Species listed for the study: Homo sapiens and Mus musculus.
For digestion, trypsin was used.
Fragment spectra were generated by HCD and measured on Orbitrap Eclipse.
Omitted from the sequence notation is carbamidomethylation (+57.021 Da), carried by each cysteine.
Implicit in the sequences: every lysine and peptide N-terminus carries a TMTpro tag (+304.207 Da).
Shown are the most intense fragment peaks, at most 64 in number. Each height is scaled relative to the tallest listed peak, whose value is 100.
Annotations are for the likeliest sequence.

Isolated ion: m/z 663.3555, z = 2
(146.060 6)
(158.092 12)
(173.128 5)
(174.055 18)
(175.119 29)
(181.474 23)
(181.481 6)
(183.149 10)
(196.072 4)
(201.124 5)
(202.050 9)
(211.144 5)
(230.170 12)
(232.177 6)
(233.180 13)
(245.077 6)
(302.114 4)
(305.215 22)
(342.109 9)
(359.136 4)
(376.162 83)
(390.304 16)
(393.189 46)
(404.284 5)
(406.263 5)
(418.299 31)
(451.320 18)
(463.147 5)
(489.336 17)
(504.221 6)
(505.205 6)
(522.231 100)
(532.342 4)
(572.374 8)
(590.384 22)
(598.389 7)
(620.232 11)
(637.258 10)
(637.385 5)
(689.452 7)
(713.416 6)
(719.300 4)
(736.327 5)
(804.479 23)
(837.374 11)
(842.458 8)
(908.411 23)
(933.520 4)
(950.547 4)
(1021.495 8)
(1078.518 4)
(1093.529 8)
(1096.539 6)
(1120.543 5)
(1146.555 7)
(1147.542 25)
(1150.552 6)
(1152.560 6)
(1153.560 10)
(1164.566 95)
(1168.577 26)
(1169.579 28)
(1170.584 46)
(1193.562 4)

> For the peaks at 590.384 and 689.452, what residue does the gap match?
Gap of 99.068 observed, consistent with residue mass 99.068 for valine (V).

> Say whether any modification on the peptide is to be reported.
Yes. What should be reported: dioxidation on W7.

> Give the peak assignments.
175.119 -> y1 +R, 393.189 -> y2 +W[Dioxidation], 522.231 -> y3 +E, 637.258 -> y4 +D, 736.327 -> y5 +V, 837.374 -> y6 +T, 908.411 -> y7 +A, 418.299 -> b1 +L, 489.336 -> b2 +A, 590.384 -> b3 +T, 689.452 -> b4 +V, 804.479 -> b5 +D, 933.520 -> b6 +E, 158.092 -> y1-NH3, 376.162 -> y2-NH3, 504.221 -> y3-H2O, 505.205 -> y3-NH3, 620.232 -> y4-NH3, 719.300 -> y5-NH3, 572.374 -> b3-H2O, 390.304 -> a1, 173.128 -> internal-TV-CO, 201.124 -> internal-TV, 245.077 -> internal-DE, 463.147 -> internal-DEW[Dioxidation], 305.215 -> tag ion

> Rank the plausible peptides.
LATVDEW[Dioxidation]R
Match confidence: 0.90

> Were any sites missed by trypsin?
The peptide contains none.